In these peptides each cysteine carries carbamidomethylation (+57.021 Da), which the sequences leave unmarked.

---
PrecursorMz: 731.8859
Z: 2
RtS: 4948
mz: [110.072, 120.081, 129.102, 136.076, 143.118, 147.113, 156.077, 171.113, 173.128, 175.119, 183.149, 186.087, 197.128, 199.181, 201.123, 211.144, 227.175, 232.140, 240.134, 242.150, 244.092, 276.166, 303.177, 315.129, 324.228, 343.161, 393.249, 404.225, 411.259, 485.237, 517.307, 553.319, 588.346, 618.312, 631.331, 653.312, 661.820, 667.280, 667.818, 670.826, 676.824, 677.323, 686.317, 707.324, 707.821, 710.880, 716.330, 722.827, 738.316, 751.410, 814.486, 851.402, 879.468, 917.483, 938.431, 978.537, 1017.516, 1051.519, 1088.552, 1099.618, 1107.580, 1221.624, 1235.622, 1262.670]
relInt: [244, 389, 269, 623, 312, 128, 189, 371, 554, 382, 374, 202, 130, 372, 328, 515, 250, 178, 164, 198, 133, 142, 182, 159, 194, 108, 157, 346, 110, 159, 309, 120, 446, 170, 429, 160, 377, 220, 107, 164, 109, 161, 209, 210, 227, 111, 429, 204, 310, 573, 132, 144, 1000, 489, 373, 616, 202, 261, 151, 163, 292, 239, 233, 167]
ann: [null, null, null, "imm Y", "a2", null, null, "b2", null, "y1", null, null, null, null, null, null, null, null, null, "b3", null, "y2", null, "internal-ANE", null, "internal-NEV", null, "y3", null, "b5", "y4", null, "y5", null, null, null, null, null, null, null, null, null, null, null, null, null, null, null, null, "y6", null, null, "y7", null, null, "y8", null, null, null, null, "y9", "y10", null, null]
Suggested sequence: GLANEVQYAIQTR
Conf.: near certain, 99%
Mods: none
Formula: C63H103N19O21
Precursor error: -0.2 ppm
Intensity explained: 36%
Bonds covered: 11 of 12
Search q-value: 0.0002
Source protein: Vacuolar transporter chaperone complex subunit 4 (A0A0F7SEC0)

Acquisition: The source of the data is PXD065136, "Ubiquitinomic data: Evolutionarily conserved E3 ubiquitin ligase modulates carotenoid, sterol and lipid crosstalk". The sample under study is from Phaffia rhodozyma. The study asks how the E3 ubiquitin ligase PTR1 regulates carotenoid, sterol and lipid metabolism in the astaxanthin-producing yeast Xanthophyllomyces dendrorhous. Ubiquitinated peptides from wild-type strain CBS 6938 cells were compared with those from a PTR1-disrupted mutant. Recorded for this sample: strain: CBS 6938; genotype: wild type; material: cells; time: 12 h culture; extract: K-ε-GG ubiquitin remnant peptide enrichment. The sample was digested using trypsin. Data were collected with HCD fragmentation on Q Exactive HF-X.